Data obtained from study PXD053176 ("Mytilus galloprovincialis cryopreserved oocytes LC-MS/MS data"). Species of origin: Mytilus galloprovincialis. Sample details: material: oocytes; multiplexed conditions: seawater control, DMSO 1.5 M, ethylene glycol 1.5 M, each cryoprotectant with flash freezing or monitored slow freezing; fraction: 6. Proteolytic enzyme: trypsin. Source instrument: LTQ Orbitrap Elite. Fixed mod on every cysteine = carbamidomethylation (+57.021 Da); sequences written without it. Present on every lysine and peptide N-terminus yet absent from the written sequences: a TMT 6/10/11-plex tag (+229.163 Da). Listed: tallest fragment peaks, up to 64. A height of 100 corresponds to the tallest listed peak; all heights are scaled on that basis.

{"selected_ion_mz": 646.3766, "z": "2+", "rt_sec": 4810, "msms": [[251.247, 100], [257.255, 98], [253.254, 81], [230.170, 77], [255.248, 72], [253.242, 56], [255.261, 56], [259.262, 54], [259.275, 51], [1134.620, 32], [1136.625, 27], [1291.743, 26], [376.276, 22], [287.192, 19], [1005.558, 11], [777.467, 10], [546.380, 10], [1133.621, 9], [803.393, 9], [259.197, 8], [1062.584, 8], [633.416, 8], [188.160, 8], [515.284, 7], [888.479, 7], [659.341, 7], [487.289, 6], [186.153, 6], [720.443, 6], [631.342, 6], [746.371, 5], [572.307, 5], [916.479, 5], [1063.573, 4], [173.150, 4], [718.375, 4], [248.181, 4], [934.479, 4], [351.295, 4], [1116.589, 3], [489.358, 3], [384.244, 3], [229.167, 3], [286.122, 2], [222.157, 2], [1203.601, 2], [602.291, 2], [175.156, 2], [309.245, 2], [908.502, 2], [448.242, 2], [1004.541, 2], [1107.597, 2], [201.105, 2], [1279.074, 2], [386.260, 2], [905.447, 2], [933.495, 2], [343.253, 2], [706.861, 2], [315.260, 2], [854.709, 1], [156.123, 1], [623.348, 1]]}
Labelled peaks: {"376.276": "y1", "489.358": "y2", "546.380": "y3", "633.416": "y4", "720.443": "y5", "777.467": "y6", "908.502": "y7", "1005.558": "y8", "287.192": "b1", "384.244": "b2", "515.284": "b3", "572.307": "b4", "659.341": "b5", "746.371": "b6", "803.393": "b7", "916.479": "b8", "259.197": "a1", "487.289": "a3", "631.342": "a5", "718.375": "a6", "888.479": "a8", "1291.743": "parent", "230.170": "whole tag"}
Candidates, best first:
- GPMGSSGIK: 90%
Modified residues: only the fixed ones
Chemical formula: C50[13C]8H100N12[15N]2O16S
Precursor mass error: +1.2 ppm
Explained intensity: 27%
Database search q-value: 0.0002
Species: Mytilus galloprovincialis
Order not fixed by the main ion series: none